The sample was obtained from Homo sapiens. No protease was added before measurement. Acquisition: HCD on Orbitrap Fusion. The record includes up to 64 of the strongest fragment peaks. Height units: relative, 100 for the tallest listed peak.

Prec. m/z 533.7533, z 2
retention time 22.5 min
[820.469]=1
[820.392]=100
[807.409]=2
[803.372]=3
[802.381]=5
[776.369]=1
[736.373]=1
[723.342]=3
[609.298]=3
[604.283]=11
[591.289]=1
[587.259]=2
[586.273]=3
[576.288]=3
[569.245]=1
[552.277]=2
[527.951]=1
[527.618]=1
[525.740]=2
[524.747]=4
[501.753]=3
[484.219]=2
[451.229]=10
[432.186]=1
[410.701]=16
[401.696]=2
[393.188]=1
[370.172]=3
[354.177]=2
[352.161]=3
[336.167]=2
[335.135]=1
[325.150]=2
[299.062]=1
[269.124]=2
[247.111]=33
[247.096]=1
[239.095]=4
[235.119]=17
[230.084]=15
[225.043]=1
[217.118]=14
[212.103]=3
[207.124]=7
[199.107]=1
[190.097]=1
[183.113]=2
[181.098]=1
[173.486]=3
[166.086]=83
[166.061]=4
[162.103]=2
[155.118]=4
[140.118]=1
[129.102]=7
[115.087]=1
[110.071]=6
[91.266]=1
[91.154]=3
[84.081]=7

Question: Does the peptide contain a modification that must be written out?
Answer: Yes, modified as follows: oxidation on M2.

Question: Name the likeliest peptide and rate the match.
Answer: VM[+15.9949]PNGTPHPT - near certain, 99%

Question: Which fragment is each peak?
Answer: 110.07 [imm(H)], 183.11 [b2-CH4SO], 199.11 [y2-H2O], 207.12 [int. PH-CO], 212.10 [int. PN], 217.12 [y2], 235.12 [int. PH], 247.11 [b2], 269.12 [int. PNG], 336.17 [y3-H2O], 354.18 [y3], 370.17 [int. PNGT], 393.19 [int. GTPH], 401.70 [y8-H2O^2], 410.70 [y8^2], 451.23 [y4], 484.22 [y9^2], 501.75 [precursor-CH4SO^2], 524.75 [precursor-H2O^2], 552.28 [y5], 591.29 [y6-H2O], 604.28 [int. PNGTPH], 609.30 [y6], 723.34 [y7], 802.38 [y8-H2O], 803.37 [y8-NH3], 820.39 [y8]

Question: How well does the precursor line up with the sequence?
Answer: The mass error is +0.7 ppm, as the calculated m/z is 533.7529.

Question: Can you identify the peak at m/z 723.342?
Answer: The peak at m/z 723.342 is assigned to y7, which represents the last 7 residues (NGTPHPT), charge 1+.